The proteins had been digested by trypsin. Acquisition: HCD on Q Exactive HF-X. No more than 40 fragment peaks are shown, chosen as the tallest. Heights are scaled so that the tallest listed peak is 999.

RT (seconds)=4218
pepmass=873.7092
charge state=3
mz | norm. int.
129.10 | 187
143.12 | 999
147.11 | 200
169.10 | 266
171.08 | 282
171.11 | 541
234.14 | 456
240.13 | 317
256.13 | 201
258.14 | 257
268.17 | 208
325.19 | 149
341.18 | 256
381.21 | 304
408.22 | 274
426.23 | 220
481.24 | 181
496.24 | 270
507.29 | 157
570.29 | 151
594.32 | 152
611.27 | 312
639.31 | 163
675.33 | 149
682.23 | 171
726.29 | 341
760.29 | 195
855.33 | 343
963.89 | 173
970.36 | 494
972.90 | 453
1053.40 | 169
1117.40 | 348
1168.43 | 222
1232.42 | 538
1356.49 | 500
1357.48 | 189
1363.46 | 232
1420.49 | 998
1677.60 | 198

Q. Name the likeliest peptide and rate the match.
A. GISTSAASPAVGTVGMDM(+15.99)DEDDDFSK [very high, 99%]

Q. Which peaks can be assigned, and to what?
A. y1-H2O 129.10, a2 143.12, y1 147.11, PA internal 169.10, b2 171.11, y2 234.14, b3-H2O 240.13, ASP internal 256.13, b3 258.14, PAV internal 268.17, PAVG internal 325.19, b4-H2O 341.18, y3 381.21, PAVGT internal 426.23, y4 496.24, b7-H2O 570.29, y5 611.27, b8 675.33, y11++ 682.23, y6 726.29, y13++ 760.29, y7 855.33, y18-H2O++ 963.89, y8 970.36, y18++ 972.90, y9-CH4SO 1053.40, y9 1117.40, y10-CH4SO 1168.43, y10 1232.42, y12-CH4SO 1356.49, y11 1363.46, y12 1420.49, y15 1677.60

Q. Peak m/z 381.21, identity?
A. Identity of m/z 381.21: y3 - the last 3 residues (FSK), charge 1+.

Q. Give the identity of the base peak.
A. m/z 143.12 is identified as a2, representing the first 2 residues (GI), charge 1+, minus CO.

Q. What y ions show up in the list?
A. y1, y2, y3, y4, y5, y6, y7, y8, y9, y10, y11, y12, y13, y15 and y18.